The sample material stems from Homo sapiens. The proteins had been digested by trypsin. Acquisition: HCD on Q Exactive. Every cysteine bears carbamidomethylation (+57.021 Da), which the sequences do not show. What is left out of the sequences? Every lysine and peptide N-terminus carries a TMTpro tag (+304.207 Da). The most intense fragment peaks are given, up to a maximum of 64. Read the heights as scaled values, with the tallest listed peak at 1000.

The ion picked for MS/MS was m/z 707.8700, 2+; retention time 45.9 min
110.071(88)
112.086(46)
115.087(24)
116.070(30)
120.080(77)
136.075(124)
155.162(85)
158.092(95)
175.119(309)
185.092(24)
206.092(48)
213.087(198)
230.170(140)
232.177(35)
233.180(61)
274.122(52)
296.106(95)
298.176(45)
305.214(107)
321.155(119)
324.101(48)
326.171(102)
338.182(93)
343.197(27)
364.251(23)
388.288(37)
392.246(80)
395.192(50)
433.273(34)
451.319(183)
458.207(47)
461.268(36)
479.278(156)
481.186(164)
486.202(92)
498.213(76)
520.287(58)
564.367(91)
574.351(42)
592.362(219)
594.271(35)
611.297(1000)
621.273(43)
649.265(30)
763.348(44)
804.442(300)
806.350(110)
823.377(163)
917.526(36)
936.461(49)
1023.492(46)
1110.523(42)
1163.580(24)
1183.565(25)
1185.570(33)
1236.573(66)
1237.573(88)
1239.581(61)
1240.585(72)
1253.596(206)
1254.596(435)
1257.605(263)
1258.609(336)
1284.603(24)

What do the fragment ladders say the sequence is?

A precursor at m/z 707.8700 with charge 2+ means a neutral mass of 1413.725 Da.

y series, reading in from the C-terminus, initial value water plus a proton (19.018):
y1 175.119: +156.101 = R
y2 338.182: +163.063 = Y
y3 498.213: +160.031 = C(+57.02)
y4 611.297: +113.084 = L/I
y6 823.377: +212.080 = maybe D + P; order not shown
y7 936.461: +113.084 = L/I
y8 1023.492: +87.031 = S
Whole peptide (MH+) minus the last y ion: 391.24 = S with the terminal +304.21

b series, reading in from the N-terminus, initial value a proton (1.007):
b1 392.246: +391.239 = S with the terminal +304.21
b2 479.278: +87.032 = S
b3 592.362: +113.084 = L/I
b5 804.442: +212.080 = maybe D + P; order not shown
b6 917.526: +113.084 = L/I
How far from the last b ion to MH+ minus water? 479.20 = a gap, not read here

What the steps support is SSL[gap 212.080]LCYR; they leave the rest open. Leu and Ile weigh the same, so both are written L.

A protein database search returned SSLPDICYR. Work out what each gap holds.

The gap of 212.080 is PD, calculated 212.080.
The whole peptide comes to 1413.725 Da, against 1413.725 measured.

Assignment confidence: 0.99
Marked peaks:
112.086 → Imm-R-NH3
136.075 → Imm-Y
158.092 → y1-NH3
175.119 → y1
185.092 → internal-PD-CO
213.087 → internal-PD
274.122 → internal-IC
296.106 → internal-CY-CO
298.176 → internal-SLP
305.214 → whole tag
321.155 → y2-NH3
324.101 → internal-CY
326.171 → internal-LPD
338.182 → y2
364.251 → a1
392.246 → b1
461.268 → b2-H2O
479.278 → b2
481.186 → y3-NH3
486.202 → internal-PDIC
498.213 → y3
564.367 → a3
574.351 → b3-H2O
592.362 → b3
594.271 → y4-NH3
611.297 → y4
649.265 → internal-PDICY
804.442 → b5
806.350 → y6-NH3
823.377 → y6
917.526 → b6
936.461 → y7
1023.492 → y8